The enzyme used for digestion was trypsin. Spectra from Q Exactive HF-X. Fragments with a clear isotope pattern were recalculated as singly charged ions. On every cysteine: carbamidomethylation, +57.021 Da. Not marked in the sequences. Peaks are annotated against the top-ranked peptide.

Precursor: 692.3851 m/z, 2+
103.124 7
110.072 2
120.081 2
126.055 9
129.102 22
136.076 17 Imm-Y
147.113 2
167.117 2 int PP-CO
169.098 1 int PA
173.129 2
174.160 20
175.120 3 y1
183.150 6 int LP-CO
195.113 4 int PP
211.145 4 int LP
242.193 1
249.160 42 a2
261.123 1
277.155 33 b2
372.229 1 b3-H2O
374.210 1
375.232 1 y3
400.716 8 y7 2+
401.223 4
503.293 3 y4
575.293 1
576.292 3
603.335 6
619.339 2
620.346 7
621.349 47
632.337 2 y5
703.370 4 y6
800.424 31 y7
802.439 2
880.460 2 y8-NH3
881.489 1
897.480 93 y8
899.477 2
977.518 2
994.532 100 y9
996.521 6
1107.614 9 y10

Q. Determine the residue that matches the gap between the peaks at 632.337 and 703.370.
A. A gap of 71.033 fits alanine (A), residue mass 71.037.

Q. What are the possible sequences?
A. YILPPPAEQLSR
ID confidence: very strong, 99%

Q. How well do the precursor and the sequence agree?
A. The m/z should be 692.3852 in theory, so the error is -0.1 ppm.

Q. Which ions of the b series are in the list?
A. b2.

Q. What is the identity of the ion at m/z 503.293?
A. m/z 503.293 is assigned as y4, that is, the last 4 residues (QLSR), charge 1+.